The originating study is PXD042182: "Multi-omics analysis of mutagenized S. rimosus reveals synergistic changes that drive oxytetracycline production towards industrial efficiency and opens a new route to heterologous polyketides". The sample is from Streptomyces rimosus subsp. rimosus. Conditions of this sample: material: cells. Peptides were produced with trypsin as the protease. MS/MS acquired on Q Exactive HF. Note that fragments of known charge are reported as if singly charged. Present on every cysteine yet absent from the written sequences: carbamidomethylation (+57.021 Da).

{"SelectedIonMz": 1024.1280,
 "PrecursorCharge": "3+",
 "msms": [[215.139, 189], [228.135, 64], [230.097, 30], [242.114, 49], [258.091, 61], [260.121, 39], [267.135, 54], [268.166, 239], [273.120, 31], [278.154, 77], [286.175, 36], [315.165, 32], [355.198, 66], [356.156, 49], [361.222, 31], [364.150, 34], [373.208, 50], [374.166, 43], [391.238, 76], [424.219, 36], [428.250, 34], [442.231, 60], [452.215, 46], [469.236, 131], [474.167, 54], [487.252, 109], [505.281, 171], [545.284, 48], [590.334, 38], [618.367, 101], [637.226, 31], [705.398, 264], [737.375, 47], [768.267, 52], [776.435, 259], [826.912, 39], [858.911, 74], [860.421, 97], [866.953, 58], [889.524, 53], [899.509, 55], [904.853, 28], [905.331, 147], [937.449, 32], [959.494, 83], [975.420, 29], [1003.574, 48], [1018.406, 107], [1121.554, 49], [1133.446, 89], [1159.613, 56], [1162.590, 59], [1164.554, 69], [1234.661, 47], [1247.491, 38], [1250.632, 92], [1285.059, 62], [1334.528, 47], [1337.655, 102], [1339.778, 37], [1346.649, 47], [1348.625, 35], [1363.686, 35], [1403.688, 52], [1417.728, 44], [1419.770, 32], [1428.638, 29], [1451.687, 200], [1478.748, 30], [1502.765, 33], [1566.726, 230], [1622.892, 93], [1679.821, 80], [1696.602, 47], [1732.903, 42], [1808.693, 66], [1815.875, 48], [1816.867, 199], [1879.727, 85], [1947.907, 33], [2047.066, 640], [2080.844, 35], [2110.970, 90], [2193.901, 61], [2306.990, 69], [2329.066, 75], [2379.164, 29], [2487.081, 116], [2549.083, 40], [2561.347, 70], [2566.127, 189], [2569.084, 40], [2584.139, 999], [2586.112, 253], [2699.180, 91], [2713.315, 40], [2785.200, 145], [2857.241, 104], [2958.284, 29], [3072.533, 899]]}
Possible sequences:
  ITASNPCSEYMHLDNSSCNLASLNLMK, probability 99%
Modified residues: only the fixed ones | Elemental formula: C126H204N36O45S4 | Calculated mass: 3069.3664 Da | Mass error: -1.4 ppm | Intensity explained: 49% | Bonds covered: 21 of 26 | From protein: Vitamin B12-dependent ribonucleotide reductase (nrdJ, A0ABY3YX39) | Observed mass: 3069.362 Da
Ion assignments:
* 278.154 = y2
* 391.238 = y3
* 505.281 = y4
* 618.367 = y5
* 705.398 = y6
* 776.435 = y7
* 889.524 = y8
* 1003.574 = y9
* 1250.632 = y11
* 1337.655 = y12
* 1451.687 = y13
* 1566.726 = y14
* 1679.821 = y15
* 1816.867 = y16
* 1947.907 = y17
* 2110.970 = y18
* 2487.081 = y21
* 2584.139 = y22
* 2785.200 = y24
* 1428.638 = y25++
* 215.139 = b2
* 286.175 = b3
* 373.208 = b4
* 487.252 = b5
* 2566.127 = b23
* 268.166 = b3-H2O
* 355.198 = b4-H2O
* 469.236 = b5-H2O
* 2549.083 = b23-NH3
* 228.135 = internal NL
* 230.097 = internal PC-CO
* 258.091 = internal PC
* 273.120 = internal ASN
* 315.165 = internal SLN
* 374.166 = internal TASN
* 428.250 = internal SLNL
* 474.167 = internal PCSE
* 637.226 = internal PCSEY
* 768.267 = internal PCSEYM